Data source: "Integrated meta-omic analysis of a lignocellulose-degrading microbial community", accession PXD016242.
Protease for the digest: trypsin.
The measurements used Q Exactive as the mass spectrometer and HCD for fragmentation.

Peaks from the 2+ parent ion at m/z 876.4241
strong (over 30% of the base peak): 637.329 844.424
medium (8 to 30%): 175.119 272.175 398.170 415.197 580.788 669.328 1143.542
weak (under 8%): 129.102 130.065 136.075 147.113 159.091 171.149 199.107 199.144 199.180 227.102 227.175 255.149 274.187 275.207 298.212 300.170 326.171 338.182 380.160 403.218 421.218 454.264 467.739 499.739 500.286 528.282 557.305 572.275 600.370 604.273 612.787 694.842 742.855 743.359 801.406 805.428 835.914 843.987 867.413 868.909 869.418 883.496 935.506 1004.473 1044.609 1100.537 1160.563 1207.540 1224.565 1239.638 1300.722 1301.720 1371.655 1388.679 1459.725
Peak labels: 175.119 y1 +R | 338.182 y2 +Y | 499.739 y7^2 | 1224.565 y9 +PE | 612.787 y9^2 | 669.328 y10^2 +I | 300.170 b2 +WI | 415.197 b3 +D | 528.282 b4 +I | 421.218 y3-64 | 805.428 y6-64 | 467.739 y7-64^2 | 1160.563 y9-64 | 1207.540 y9-17 | 580.788 y9-64^2 | 604.273 y9-17^2 | 637.329 y10-64^2 | 1388.679 y11-64 | 272.175 a2 | 500.286 a4 | 844.424 parent-64^2 | 867.413 parent-18^2 | 326.171 internal-DIP | 136.075 immonium Y | 159.091 immonium W
Match: WIDIPEEVREM[+15.9949]YR - 99%
Modifications: oxidation on M11
Elemental formula: C78H118N20O24S
Theoretical neutral mass: 1750.8349 Da
Error: -0.7 ppm
Backbone bonds with an ion: 6 of 12
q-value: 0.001
Organism: Acetivibrio thermocellus
Observed mass: 1750.834 Da
Order not shown by the fragments: W1-I2, P5-E6, E7-M11